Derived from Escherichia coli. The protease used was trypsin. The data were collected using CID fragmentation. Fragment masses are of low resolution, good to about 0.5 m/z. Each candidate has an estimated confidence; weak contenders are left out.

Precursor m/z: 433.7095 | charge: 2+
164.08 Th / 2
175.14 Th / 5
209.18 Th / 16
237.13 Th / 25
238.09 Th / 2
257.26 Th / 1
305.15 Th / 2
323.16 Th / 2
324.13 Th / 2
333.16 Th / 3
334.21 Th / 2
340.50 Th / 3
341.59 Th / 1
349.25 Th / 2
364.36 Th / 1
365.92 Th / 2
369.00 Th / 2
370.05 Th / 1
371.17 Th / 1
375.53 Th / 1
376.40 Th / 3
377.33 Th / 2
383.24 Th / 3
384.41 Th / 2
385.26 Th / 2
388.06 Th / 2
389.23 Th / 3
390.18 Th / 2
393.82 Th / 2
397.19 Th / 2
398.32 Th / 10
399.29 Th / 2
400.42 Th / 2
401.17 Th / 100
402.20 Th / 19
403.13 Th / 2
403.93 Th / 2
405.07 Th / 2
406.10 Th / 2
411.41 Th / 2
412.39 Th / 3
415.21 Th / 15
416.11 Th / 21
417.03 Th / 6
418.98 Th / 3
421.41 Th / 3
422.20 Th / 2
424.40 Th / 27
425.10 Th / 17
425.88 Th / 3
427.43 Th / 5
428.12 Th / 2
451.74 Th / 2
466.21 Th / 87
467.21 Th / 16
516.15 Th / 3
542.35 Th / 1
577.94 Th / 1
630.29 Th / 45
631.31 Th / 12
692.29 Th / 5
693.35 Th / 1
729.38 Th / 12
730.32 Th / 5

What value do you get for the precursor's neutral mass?
That works out to 865.404 Da: (m/z − 1.00728) × 2.

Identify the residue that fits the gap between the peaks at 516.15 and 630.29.
Taking the difference yields 114.14, in agreement with asparagine (N), residue mass 114.04.

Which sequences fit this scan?
HVNDPER
Certainty: almost certain
Close rivals: n/a

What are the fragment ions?
401.17 [y3], 466.21 [b4], 630.29 [y5], 237.13 [b2], 402.20 [y3 M+1], 467.21 [b4 M+1], 209.18 [a2], 631.31 [y5 M+1], 729.38 [y6], 175.14 [y1], 692.29 [b6], 730.32 [y6 M+1], 516.15 [y4], 383.24 [y3-H2O], 333.16 [b3-H2O], 693.35 [b6 M+1]

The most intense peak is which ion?
The peak at m/z 401.17 belongs to y3, i.e. the last 3 residues (PER), charge 1+.

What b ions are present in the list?
b2, b4 and b6.

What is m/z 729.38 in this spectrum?
For m/z 729.38, the assignment is y6: the last 6 residues (VNDPER), charge 1+.